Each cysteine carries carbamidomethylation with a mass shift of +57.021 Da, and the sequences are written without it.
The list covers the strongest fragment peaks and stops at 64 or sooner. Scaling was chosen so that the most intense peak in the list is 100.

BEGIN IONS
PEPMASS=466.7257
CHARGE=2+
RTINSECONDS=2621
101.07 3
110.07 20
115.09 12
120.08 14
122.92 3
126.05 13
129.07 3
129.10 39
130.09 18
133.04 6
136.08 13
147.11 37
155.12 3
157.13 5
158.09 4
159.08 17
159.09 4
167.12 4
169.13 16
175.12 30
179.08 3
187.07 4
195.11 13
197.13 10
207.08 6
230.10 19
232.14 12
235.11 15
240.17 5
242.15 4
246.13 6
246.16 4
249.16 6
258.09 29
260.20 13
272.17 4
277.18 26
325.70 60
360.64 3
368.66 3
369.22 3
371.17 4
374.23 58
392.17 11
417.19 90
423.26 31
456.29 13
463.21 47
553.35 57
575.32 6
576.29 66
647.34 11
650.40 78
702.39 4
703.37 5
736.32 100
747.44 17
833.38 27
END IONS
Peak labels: 175.12: y1 +R | 232.14: y2 +G | 392.17: y3 +C | 463.21: y4 +A | 576.29: y5 +L | 736.32: y6 +C | 368.66: y6²⁺ | 833.38: y7 +P | 417.19: y7²⁺ | 197.13: b2 +VP | 158.09: y1-NH3 | 169.13: a2 | 371.17: PCL internal | 133.04: Imm-C(cam)
Proposed peptide: VPCLACGR
Match probability: 0.99
Molecular formula: C37H65N13O11S2 | Calculated mass: 931.4368 Da | Error: +0.1 ppm | Matched intensity: 38% | Cleavages seen: 7 of 7 | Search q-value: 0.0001 | Order not shown by the fragments: none

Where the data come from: Enzyme: trypsin. The instrument was Q Exactive.